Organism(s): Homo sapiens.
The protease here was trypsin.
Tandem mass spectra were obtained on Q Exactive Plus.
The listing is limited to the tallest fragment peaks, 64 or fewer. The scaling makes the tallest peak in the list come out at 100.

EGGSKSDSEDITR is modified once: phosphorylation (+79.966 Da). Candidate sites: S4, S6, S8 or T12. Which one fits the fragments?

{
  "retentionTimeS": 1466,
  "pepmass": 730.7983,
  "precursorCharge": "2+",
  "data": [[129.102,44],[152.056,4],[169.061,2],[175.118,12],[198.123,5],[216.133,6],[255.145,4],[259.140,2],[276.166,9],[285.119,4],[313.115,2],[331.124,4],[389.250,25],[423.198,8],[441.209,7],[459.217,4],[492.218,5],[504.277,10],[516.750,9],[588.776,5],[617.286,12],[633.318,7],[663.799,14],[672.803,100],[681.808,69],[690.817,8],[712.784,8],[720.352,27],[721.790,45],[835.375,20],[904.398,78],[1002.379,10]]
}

Putting the modification on S6 matches b4 at 331.124, b5 at 459.217 and y8 at 1002.379; putting it on S4 does not. Localization to S6 is in line with y6 at 720.352 and y7 at 835.375; localization to S8 is not. Placement on S6 fits y3 at 389.250, y6 at 720.352 and y7 at 835.375; placement on T12 does not. The site is S6: EGGSKS[Phospho]DSEDITR.

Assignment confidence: 99%
Identified fragments:
y1 175.118
y2 276.166
y3 389.250
y4 504.277
y5 633.318
y6 720.352
y7 835.375
y8 1002.379
b4 331.124
b5 459.217
y2-NH3 259.140
y8-H3PO4 904.398
y9-H3PO4(2+) 516.750
y11-H3PO4(2+) 588.776
y12-H3PO4(2+) 617.286
b2-H2O 169.061
b4-H2O 313.115
b5-H2O 441.209
parent-H3PO4(2+) 681.808
parent-H2O(2+) 721.790
internal SK-H2O 198.123
internal SK 216.133